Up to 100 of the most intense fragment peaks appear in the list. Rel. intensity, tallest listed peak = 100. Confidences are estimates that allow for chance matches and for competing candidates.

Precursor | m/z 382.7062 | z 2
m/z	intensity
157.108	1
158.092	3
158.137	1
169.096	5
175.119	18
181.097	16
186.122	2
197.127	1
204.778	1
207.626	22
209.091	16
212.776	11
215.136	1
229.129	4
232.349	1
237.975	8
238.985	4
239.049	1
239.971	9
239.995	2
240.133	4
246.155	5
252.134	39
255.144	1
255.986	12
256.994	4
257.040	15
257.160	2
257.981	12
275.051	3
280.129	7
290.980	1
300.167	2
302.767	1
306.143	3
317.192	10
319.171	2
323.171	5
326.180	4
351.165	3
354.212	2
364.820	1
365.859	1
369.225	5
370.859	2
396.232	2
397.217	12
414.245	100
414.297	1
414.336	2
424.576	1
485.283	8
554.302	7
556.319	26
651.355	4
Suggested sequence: [-17.0265]-QPAAPAAR
Chance of being right: 99%
PTMs: cyclisation to pyroglutamate on the N-terminus
Calculated mass: 763.3977 Da
Share of listed intensity explained: 70%
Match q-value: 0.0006
Neutral mass: 763.398 Da
Stretches of unproven order: Q1-P2
Assignments: y1-H2O 157.108, y1-NH3 158.092, PA internal 169.096, y1 175.119, a2 181.097, y4²⁺ 207.626, b2 209.091, y2-NH3 229.129, PAA internal 240.133, y2 246.155, a3 252.134, b3 280.129, y3-NH3 300.167, y3 317.192, a4 323.171, b4 351.165, y4-H2O 396.232, y4-NH3 397.217, y4 414.245, y5 485.283, y6 556.319

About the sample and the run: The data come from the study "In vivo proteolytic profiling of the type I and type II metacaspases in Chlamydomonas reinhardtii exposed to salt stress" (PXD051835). The sample derives from Chlamydomonas reinhardtii. Cell lysis, protein N-termini and lysines butyrylated with light (wild type) or heavy 13C4 (mutant) NHS-butyrate, 1:1 mixing, ArgC-like trypsin digestion, SCX N-terminal peptide enrichment, methionine oxidation; nanoLC C18, Q Exactive HF DDA top-8. Sample details: material: cells; extract: N-terminal peptides enriched by strong cation exchange; mix: wild type (light label) and metacaspase mutant (heavy label). The digest was prepared with trypsin. Recorded with HCD fragmentation (instrument: Q Exactive HF).